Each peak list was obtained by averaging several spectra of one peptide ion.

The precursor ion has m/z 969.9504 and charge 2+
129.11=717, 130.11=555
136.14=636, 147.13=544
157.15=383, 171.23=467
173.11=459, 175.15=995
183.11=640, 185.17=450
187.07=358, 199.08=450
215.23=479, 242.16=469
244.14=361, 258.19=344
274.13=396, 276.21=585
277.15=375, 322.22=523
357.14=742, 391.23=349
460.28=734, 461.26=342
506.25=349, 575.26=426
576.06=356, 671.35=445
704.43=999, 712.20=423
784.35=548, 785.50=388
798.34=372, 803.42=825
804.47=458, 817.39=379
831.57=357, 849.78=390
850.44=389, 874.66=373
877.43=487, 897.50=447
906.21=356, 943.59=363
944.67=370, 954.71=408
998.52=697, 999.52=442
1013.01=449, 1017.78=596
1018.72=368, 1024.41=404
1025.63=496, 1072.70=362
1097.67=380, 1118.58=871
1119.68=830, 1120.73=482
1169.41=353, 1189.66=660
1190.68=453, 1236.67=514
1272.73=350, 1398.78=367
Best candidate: LQDVM(+15.99)M(+15.99)ATDVVEDWVR
Est. probability: 99%
Runners-up: none
Calculated monoisotopic mass: 1937.8863 Da
Matched intensity: 27%
Bond coverage: 10 of 15
Peak annotations:
157.15	y1-H2O
175.15	y1
242.16	b2
274.13	y2
357.14	b3
460.28	y3
575.26	y4
704.43	y5
803.42	y6
804.47	y6 iso1
1118.58	y9
1189.66	y10
1190.68	y10 iso1

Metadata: Species: Zea mays. Which fragmentation method? HCD. Expect fragment mass errors of up to 0.5 m/z.